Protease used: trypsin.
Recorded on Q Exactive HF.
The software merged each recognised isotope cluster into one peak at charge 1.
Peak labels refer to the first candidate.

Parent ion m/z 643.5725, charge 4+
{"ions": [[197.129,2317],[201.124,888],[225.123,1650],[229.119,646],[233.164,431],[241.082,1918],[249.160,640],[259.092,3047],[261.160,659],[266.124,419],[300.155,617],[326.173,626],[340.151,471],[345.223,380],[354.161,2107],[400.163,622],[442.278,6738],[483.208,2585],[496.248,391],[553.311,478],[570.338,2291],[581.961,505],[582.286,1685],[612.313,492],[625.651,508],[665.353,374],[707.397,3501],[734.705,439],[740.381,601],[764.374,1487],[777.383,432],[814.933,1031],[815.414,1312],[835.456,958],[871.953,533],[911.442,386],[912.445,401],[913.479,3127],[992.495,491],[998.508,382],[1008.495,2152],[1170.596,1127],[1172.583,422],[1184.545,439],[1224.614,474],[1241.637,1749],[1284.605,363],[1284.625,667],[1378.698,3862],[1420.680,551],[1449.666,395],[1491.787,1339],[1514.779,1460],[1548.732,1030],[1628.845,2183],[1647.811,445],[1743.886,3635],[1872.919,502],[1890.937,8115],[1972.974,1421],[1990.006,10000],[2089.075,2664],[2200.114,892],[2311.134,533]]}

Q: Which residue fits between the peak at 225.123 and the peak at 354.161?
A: The step is 129.038; glutamate (E) has residue mass 129.043 and matches it.

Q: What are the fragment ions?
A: {"y3": 345.223, "y4": 442.278, "y5": 570.338, "y6": 707.397, "y7": 835.456, "y8": 998.508, "y10": 1170.596, "y11": 1241.637, "y12": 1378.698, "y13": 1491.787, "y14": 1628.845, "y14^2": 814.933, "y15": 1743.886, "y15^3": 581.961, "y16": 1890.937, "y17": 1990.006, "y18": 2089.075, "b2": 225.123, "b3": 354.161, "b4": 483.208, "y5-NH3": 553.311, "y11-NH3": 1224.614, "y11-H2O^2": 612.313, "y16-H2O": 1872.919, "y17-NH3": 1972.974, "y19-H2O": 2200.114, "a2": 197.129, "a3": 326.173, "EV-CO internal": 201.124, "EV internal": 229.119, "EE-H2O internal": 241.082, "EE internal": 259.092, "QH internal": 266.124, "FDH internal": 400.163}

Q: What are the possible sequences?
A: [Gln->pyro-Glu]-QLEEVVFDHLHATAYQHQPLGR
Match confidence: 99%

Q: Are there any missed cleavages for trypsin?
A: Count: 0.

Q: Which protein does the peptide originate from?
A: mitochondrial processing peptidase (SMACR_05811, A0A8S8ZMY7), residues 106 to 127.

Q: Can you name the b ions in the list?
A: b2, b3 and b4.